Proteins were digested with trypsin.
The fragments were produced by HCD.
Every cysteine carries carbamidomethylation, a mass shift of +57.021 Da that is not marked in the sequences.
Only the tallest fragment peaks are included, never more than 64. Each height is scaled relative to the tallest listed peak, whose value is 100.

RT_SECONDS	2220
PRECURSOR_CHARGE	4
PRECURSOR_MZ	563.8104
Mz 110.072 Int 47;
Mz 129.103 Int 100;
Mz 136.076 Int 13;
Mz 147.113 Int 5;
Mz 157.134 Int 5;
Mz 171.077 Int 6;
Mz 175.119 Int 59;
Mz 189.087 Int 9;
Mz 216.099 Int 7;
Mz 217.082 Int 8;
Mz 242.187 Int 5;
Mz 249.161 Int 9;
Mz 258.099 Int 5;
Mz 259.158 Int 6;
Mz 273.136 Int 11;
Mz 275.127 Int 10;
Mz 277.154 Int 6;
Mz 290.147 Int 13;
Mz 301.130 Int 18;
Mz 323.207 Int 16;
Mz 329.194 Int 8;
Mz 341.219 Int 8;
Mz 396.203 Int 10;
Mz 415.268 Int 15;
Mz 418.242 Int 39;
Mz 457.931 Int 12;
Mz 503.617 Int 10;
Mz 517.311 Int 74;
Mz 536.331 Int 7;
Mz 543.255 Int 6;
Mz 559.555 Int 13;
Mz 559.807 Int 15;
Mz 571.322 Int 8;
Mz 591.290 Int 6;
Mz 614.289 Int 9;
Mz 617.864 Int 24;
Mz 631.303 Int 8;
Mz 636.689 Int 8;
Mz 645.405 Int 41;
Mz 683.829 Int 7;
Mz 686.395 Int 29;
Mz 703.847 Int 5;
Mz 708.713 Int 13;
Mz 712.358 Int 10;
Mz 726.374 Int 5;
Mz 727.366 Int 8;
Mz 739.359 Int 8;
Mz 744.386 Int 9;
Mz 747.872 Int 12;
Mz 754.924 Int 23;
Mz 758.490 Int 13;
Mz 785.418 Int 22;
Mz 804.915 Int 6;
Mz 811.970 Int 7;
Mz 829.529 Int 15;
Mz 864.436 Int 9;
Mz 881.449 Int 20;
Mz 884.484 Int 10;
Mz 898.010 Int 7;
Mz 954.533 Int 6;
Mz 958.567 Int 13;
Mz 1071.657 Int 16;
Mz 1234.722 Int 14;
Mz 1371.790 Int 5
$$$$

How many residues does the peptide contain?
Residue count: 19.

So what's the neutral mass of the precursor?
Neutral mass: 2251.212 Da; formula: (m/z − 1.00728) × 4.

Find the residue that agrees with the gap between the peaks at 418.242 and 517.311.
The residue mass of valine (V) is 99.068, which matches the gap of 99.069.

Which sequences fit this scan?
KSENTAIHHYLEALKVKDR (confidence 99%)

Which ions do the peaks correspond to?
y1+	175.119
y2+	290.147
y3+	418.242
y4+	517.311
y4++	259.158
y5+	645.405
y5++	323.207
y6+	758.490
y7+	829.529
y7++	415.268
y8+	958.567
y9+	1071.657
y9++	536.331
y10+	1234.722
y10++	617.864
y11+	1371.790
y11++	686.395
y11+++	457.931
y12++	754.924
y12+++	503.617
y16++	954.533
y16+++	636.689
y18+++	708.713
b6+	631.303
b7+	744.386
b8+	881.449
b10++	591.290
b12++	712.358
b13++	747.872
b7-H2O+	726.374
b7-NH3+	727.366
b12-NH3++	703.847
b13-NH3++	739.359
precursor-NH3++++	559.555
SE-CO internal	189.087
NT internal	216.099
SE internal	217.082
LK internal	242.187
YL-CO internal	249.161
HY-CO internal	273.136
HH internal	275.127
YL internal	277.154
HY internal	301.130
HYLE internal	543.255
imm H	110.072
imm Y	136.076
precursor-NH3++++ isotope	559.807

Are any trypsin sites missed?
Yes: after K1, K15 and K17 (3 in all).

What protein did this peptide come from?
Interferon-induced protein with tetratricopeptide repeats 5 (IFIT5, Q13325), residues 391 to 409.